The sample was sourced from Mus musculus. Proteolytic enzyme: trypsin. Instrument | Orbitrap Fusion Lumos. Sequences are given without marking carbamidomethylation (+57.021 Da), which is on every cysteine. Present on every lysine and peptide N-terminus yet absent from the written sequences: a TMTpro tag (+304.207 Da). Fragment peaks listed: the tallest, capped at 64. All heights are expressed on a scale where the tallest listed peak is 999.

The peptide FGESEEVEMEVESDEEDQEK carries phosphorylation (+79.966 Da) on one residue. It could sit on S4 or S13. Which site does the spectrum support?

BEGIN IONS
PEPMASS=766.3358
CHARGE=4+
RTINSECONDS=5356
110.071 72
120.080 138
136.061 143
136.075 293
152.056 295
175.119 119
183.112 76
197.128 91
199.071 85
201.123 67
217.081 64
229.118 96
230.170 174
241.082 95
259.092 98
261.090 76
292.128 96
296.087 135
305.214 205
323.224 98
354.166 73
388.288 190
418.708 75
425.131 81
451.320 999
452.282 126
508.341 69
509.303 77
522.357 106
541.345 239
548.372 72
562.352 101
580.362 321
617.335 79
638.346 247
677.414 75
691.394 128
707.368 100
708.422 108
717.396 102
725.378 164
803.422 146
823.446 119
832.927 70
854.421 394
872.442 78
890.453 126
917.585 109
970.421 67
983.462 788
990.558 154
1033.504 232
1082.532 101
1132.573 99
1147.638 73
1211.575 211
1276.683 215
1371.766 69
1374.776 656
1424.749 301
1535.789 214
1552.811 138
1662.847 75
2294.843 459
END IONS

b5 at 854.421, b6 at 983.462 and b8 at 1211.575 will fit S13 but will not fit S4. The peptide is FGESEEVEMEVES(ph)DEEDQEK; the site is S13.

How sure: secure, 99%
Assigned peaks: y1 (451.32), y2 (580.36), y3 (708.42), y4 (823.45), b1 (452.28), b2 (509.30), b3 (638.35), b4 (725.38), b5 (854.42), b6 (983.46), b7 (1082.53), b8 (1211.58), y2-H2O (562.35), y3-NH3 (691.39), b4-H2O (707.37), imm. F (120.08), intact tag (305.21)